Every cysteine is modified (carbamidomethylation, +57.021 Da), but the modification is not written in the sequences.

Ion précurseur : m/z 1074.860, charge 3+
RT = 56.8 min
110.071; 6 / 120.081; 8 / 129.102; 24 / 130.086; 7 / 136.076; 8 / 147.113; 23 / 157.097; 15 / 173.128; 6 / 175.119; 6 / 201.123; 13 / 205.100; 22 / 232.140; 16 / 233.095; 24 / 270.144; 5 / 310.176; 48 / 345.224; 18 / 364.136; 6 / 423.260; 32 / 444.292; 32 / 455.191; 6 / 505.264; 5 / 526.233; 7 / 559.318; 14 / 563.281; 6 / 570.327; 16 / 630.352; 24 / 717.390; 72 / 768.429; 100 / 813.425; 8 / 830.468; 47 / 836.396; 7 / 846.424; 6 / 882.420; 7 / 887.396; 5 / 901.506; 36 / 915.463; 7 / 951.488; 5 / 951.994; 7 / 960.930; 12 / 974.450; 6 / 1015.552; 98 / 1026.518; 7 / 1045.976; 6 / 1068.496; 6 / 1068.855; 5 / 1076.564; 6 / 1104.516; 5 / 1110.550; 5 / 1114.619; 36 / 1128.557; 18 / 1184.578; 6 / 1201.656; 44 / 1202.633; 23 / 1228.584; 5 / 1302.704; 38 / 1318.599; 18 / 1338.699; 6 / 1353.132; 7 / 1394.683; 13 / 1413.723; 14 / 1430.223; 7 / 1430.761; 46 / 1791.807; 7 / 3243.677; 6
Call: PEEDLKRTMM[Oxidation]ACGGSIQTSVNALSADVLGR, low; else PEEDLKRTM[Oxidation]MACGGSIQTSVNALSADVLGR, low
The doubt is over which residue is modified.
From protein: T-complex protein 1 subunit eta (CCT7, Q99832)
Position in protein: 315-344
Organism: Homo sapiens
Fragment annotation, taking the likeliest candidate: 175.119 [y1]; 232.140 [y2]; 345.224 [y3]; 444.292 [y4]; 559.318 [y5]; 630.352 [y6]; 717.390 [y7]; 830.468 [y8]; 901.506 [y9]; 1015.552 [y10]; 1114.619 [y11]; 1201.656 [y12]; 1302.704 [y13]; 1430.761 [y14]; 1318.599 [b11]; 960.930 [b17++]; 1104.516 [b20++]; 1413.723 [y14-NH3]; 951.488 [b8-H2O]; 1045.976 [b19-H2O++]; 1068.855 [precursor-H2O+++]; 173.128 [internal SI-CO]; 201.123 [internal SI]; 205.100 [internal TM-CO]; 233.095 [internal TM]

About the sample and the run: Source species: Homo sapiens. Fragmentation technique: HCD.